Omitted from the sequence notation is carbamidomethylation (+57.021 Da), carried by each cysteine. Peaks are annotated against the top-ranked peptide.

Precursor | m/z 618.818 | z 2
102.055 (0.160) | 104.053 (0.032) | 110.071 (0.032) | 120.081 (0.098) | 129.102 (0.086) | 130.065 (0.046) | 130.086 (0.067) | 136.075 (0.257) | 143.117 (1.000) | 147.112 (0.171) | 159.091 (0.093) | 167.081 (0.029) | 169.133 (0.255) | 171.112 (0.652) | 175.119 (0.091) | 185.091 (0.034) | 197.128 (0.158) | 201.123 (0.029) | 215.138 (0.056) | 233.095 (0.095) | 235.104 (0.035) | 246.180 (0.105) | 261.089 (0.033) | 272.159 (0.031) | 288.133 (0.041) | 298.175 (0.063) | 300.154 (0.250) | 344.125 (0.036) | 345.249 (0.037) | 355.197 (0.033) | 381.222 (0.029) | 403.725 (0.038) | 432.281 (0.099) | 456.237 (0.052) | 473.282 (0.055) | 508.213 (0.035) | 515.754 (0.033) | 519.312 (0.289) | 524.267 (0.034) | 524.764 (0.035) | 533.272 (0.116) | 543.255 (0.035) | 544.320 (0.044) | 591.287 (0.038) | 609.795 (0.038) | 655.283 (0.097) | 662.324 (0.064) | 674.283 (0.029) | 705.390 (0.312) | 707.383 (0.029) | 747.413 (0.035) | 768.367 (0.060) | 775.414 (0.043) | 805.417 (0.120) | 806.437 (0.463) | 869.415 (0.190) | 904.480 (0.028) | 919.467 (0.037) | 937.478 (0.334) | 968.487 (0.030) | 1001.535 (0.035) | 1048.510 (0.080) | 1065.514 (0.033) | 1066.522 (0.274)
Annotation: 147.11 -> y1, 246.18 -> y2, 345.25 -> y3, 432.28 -> y4, 519.31 -> y5, 705.39 -> y6, 806.44 -> y7, 403.73 -> y7++, 937.48 -> y8, 1066.52 -> y9, 171.11 -> b2, 300.15 -> b3, 129.10 -> y1-H2O, 130.09 -> y1-NH3, 919.47 -> y8-H2O, 1048.51 -> y9-H2O, 524.76 -> y9-H2O++, 143.12 -> a2, 272.16 -> a3, 233.10 -> internal-MT, 261.09 -> internal-EM, 288.13 -> internal-TW, 102.06 -> imm. E, 104.05 -> imm. M, 159.09 -> imm. W
Candidates:
#1 GLEMTWSSVVK [secure]
PTMs: none
Formula: C55H89N13O17S
Theoretical neutral mass: 1235.6220 Da
Intensity explained: 65%
Bonds covered: 9 of 10
Measured neutral mass: 1235.621 Da
Order taken from the database: G1-L2

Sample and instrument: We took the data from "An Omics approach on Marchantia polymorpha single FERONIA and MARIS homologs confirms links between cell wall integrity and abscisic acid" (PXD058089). Species sampled: Marchantia polymorpha. Conditions of this sample: run type: fraction series; material: thallus with rhizoids; pooled conditions: Tak-1, Tak-2, Mpfer-1, Mpmri-1; extract: strong cation exchange fractionation; fraction: SCX fraction 8. Proteins were digested with trypsin. Which instrument and fragmentation? Q Exactive Plus and HCD.